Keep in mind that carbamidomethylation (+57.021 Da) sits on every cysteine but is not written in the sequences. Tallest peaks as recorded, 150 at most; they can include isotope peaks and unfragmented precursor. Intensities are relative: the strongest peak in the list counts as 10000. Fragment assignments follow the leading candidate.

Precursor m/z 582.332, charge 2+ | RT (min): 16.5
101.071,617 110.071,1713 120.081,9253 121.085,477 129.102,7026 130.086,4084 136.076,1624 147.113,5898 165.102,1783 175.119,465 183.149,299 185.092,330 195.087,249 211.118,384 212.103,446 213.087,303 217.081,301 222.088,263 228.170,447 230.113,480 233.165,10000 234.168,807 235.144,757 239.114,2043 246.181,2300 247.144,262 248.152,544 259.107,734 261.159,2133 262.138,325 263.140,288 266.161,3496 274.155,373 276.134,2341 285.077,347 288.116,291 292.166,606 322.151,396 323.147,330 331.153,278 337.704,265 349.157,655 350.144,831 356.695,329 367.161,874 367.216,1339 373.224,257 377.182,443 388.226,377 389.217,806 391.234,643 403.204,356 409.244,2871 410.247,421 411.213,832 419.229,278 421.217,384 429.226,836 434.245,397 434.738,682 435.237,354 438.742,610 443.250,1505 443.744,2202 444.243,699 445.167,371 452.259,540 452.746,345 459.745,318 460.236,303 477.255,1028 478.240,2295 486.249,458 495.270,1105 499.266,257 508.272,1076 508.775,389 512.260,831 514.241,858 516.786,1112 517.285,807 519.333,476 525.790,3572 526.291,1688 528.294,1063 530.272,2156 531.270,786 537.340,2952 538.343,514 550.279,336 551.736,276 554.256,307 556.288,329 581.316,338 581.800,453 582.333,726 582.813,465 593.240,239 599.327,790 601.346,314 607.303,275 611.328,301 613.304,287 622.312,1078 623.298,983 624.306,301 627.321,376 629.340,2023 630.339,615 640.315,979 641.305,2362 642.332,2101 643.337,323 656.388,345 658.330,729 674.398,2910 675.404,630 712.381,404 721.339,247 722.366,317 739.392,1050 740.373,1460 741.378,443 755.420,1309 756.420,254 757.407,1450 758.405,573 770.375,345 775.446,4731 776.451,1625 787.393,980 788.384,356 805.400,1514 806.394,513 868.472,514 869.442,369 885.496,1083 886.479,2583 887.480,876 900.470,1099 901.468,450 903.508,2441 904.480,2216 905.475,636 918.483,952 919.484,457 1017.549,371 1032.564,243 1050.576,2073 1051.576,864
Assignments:
* 147.113 = y1+ +K
* 246.181 = y2+ +V
* 409.244 = y3+ +Y
* 537.340 = y4+ +K
* 674.398 = y5+ +H
* 337.704 = y5++
* 775.446 = y6+ +T
* 388.226 = y6++
* 903.508 = y7+ +Q
* 452.259 = y7++
* 1050.576 = y8+ +F
* 525.790 = y8++
* 261.159 = b2+ +IF
* 389.217 = b3+ +Q
* 627.321 = b5+ +TH
* 755.420 = b6+ +K
* 918.483 = b7+ +Y
* 459.745 = b7++
* 1017.549 = b8+ +V
* 129.102 = y1-H2O+
* 130.086 = y1-NH3+
* 228.170 = y2-H2O+
* 391.234 = y3-H2O+
* 885.496 = y7-H2O+
* 886.479 = y7-NH3+
* 443.250 = y7-H2O++
* 443.744 = y7-NH3++
* 1032.564 = y8-H2O+
* 516.786 = y8-H2O++
* 900.470 = b7-H2O+
* 233.165 = a2+
* 599.327 = a5+
* 582.333 = parent++
* 211.118 = internal TH-CO
* 212.103 = internal QT-H2O
* 230.113 = internal QT
* 235.144 = internal YV-CO
* 239.114 = internal TH
* 263.140 = internal YV
* 266.161 = internal HK
* 276.134 = internal FQ
* 292.166 = internal KY
* 377.182 = internal FQT
* 429.226 = internal HKY
* 495.270 = internal QTHK
* 514.241 = internal FQTH
* 528.294 = internal HKYV
* 530.272 = internal THKY
* 101.071 = immonium Q
* 110.071 = immonium H
* 120.081 = immonium F
* 136.076 = immonium Y
* 121.085 = immonium F M+1
* 234.168 = a2+ M+1
* 410.247 = y3+ M+1
* 444.243 = y7-NH3++ M+1
* 517.285 = y8-H2O++ M+1
* 526.291 = y8++ M+1
* 538.343 = y4+ M+1
* 675.404 = y5+ M+1
* 756.420 = b6+ M+1
* 776.451 = y6+ M+1
* 887.480 = y7-NH3+ M+1
* 901.468 = b7-H2O+ M+1
* 919.484 = b7+ M+1
* 1051.576 = y8+ M+1
Assignment: IFQTHKYVK
Estimated probability: 0.99
Also possible: none
Mods: none
Chemical formula: C56H86N14O13
Monoisotopic mass: 1162.6499 Da
Precursor neutral mass: 1162.649 Da

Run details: Method used for fragmentation: HCD. Origin: chemical peptide synthesis.